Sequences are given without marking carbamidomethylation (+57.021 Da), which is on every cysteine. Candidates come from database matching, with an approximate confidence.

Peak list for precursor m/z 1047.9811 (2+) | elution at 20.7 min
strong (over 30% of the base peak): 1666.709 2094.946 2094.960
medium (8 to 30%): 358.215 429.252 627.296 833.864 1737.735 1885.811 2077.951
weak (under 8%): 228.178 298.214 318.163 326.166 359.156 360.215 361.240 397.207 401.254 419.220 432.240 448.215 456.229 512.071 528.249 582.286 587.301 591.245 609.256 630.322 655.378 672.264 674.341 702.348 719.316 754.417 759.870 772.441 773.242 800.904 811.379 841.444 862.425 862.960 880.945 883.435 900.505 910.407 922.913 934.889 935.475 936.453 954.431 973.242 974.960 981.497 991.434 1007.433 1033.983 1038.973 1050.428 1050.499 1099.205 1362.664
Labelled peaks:
ion	m/z
b3	358.215
y3	397.207
a4	401.254
b4	429.252
y5	627.296
b7	754.417
y14(2+)	833.864
b8	841.444
y16(2+)	934.889
y17(2+)	991.434
p-H2O(2+)	1038.973
y8-H2O	1050.428
y14	1666.709
y15	1737.735
p	2094.946
Match: LLMAPLDSADDYYETYSK
Match confidence: strong, 90%
Modifications: none
Elemental formula: C94H139N19O33S
Calculated mass: 2093.9503 Da
Mass error: -1.3 ppm
Protein: Vacuolar protein sorting-associated protein 53 (VPS53, P47061)
Species: Saccharomyces cerevisiae
Observed mass: 2093.948 Da
Residues whose order the peaks leave open: P5-D7, A9-Y13, E14-T15, Y16-K18

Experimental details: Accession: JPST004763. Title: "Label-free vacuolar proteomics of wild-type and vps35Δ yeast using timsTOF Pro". Sampled organism(s): Saccharomyces cerevisiae. Recorded for this sample: strain: BY4741; material: isolated vacuoles; genotype: vps35 deletion; time: stationary phase. Enzyme: trypsin. Spectra from timsTOF Pro.